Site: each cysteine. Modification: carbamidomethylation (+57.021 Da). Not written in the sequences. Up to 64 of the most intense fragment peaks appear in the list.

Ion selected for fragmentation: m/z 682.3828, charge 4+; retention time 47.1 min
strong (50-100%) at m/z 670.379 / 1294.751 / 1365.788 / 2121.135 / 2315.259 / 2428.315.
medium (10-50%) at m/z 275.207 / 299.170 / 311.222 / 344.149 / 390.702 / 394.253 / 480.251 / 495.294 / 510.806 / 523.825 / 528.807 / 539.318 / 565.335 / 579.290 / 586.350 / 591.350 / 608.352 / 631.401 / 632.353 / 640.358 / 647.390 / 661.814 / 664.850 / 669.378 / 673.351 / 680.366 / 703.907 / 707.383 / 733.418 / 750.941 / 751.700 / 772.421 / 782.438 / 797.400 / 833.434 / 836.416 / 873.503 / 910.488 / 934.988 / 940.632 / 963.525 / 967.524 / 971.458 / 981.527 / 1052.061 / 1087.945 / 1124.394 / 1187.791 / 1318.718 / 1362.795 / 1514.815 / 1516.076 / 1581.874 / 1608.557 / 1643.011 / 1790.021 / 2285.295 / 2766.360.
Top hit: QGLLPVLESFKVSFLSALEEYTKK (prob. 90%)
Chemical formula: C128H204N28O37
Calculated mass: 2725.4942 Da
Backbone bonds with an ion: 9 of 23
From protein: Apolipoprotein A-I (APOA1, P02647)
Protein positions: 240-263
Organism: Homo sapiens
Observed mass: 2725.502 Da
Stretches of unproven order: Q1-L3, P5-K11, V12-S13, F14-S16, Y21-T22
Ion assignments: y(21) = 2428.315, y(20) = 2315.259, b(12)-NH3 = 1294.751, y(6) = 797.400, y(7) = 910.488, b(6)-NH3 = 591.350, y(11)^2 = 664.850, y(8) = 981.527, y(4) = 539.318, internal PVLESF = 673.351, b(16)^2 = 873.503, y(8)-H2O = 963.525, y(20)^3 = 772.421, b(12)-H2O^2 = 647.390, y(13) = 1514.815, b(3) = 299.170, y(2) = 275.207

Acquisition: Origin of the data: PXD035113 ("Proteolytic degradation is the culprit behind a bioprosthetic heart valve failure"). Organism of origin: Homo sapiens. Proteolysis: trypsin. Source instrument: maXis.